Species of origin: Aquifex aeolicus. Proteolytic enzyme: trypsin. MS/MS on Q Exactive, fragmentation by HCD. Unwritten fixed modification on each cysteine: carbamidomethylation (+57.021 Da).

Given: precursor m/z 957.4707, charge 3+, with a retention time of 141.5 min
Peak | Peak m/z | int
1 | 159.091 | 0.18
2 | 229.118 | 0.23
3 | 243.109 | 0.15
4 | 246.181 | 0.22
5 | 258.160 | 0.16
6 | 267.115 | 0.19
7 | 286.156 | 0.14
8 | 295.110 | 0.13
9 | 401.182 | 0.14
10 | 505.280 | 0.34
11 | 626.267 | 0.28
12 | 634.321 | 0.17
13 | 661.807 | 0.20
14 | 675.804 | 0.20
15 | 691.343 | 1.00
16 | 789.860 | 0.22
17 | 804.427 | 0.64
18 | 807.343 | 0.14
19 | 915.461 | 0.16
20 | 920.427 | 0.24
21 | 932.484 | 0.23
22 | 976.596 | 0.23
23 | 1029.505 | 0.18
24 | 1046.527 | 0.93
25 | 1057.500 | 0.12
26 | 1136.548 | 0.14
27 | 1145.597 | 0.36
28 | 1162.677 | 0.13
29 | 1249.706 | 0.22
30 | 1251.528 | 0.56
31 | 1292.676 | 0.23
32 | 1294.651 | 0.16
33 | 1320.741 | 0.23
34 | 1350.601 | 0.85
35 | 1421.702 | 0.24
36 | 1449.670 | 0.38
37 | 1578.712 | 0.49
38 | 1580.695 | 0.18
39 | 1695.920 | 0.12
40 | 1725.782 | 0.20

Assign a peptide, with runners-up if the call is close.
YMFVEHITDDVVEFVNQLGECVVK - very likely

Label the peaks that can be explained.
229.118,internal VE
243.109,internal NQ
246.181,y(2)
267.115,a(2)
295.110,b(2)
505.280,y(4)
626.267,b(10) 2+
634.321,y(5)
675.804,b(11) 2+
691.343,y(6)
789.860,b(13) 2+
804.427,y(7)
807.343,b(6)
915.461,y(8)-NH3
920.427,b(7)
932.484,y(8)
1029.505,y(9)-NH3
1046.527,y(9)
1145.597,y(10)
1251.528,b(10)
1292.676,y(11)
1350.601,b(11)
1421.702,y(12)
1449.670,b(12)
1578.712,b(13)
1725.782,b(14)

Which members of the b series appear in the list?
b2, b6, b7, b10, b11, b12, b13 and b14.

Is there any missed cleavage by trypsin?
None were missed.